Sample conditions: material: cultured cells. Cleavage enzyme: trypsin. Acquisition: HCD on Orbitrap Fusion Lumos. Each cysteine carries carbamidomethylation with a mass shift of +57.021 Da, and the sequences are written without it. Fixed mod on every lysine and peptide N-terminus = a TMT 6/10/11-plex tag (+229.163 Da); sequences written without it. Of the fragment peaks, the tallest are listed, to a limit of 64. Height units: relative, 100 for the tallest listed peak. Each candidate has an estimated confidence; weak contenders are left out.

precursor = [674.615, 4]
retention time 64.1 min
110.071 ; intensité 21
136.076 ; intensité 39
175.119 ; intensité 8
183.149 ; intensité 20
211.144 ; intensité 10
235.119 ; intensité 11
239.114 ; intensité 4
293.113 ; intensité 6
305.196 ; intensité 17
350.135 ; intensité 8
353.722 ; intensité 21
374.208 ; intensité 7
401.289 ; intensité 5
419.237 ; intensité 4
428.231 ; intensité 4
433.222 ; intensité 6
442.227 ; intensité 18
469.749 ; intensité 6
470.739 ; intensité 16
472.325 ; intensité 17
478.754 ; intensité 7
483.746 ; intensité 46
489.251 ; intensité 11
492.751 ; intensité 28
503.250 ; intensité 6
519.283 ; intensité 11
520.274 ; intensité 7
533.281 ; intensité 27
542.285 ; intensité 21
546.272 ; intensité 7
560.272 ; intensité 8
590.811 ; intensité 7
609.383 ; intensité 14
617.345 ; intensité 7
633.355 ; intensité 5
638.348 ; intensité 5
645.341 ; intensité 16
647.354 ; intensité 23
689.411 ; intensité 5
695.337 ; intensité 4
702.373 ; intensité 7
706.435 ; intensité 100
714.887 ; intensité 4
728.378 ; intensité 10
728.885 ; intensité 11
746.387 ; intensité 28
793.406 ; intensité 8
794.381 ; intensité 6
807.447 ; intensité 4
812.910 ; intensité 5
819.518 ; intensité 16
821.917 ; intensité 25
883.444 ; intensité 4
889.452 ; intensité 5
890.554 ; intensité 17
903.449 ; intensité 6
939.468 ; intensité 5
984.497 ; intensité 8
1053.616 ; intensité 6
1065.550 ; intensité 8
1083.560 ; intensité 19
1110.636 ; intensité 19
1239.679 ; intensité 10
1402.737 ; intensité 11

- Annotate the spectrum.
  {"y6": 706.435, "b8-H2O++": 483.746, "imm. Y": 136.076, "b8++": 492.751, "b6": 746.387, "b9-H2O++": 533.281, "b14++": 821.917, "b11++": 647.354, "y6++": 353.722, "b9++": 542.285, "imm. H": 110.071, "int PI-CO": 183.149, "b9": 1083.560, "y10": 1110.636, "b7++": 442.227, "y8": 890.554, "y5++": 305.196, "y4": 472.325, "y7": 819.518, "b5": 645.341, "y5": 609.383, "y12": 1402.737, "b3": 489.251, "int PH": 235.119, "b12++": 728.885, "int PI": 211.144, "y11": 1239.679, "b6-H2O": 728.378, "int YEG": 350.135, "y1": 175.119, "int PIYEG": 560.272, "b9-H2O": 1065.550, "b8": 984.497, "b13++": 793.406, "int PIY": 374.208, "a5": 617.345, "b4": 546.272, "b10++": 590.811, "int PIYE": 503.250, "b7-H2O++": 433.222, "int YE": 293.113, "b15++": 903.449, "y9": 1053.616, "b11-H2O++": 638.348, "y3": 401.289, "b14-H2O++": 812.910, "y6-NH3": 689.411, "int ALPH": 419.237, "int TH": 239.114, "b7": 883.444}

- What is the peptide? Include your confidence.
  SGDGVTHTVPIYEGYALPHAILR
ID confidence: almost certain, 99%
Runners-up: nothing close

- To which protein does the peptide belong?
  Actin, cytoplasmic 2 (ACTG1, P63261), residues 155 to 177 (not unique: other genes encoding it, 1).

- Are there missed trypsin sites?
  Missed sites: 0.

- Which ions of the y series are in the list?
  y1, y3, y4, y5, y6, y7, y8, y9, y10, y11 and y12.

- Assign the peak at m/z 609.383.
  That peak, m/z 609.383, is y5: the last 5 residues (HAILR), charge 1+.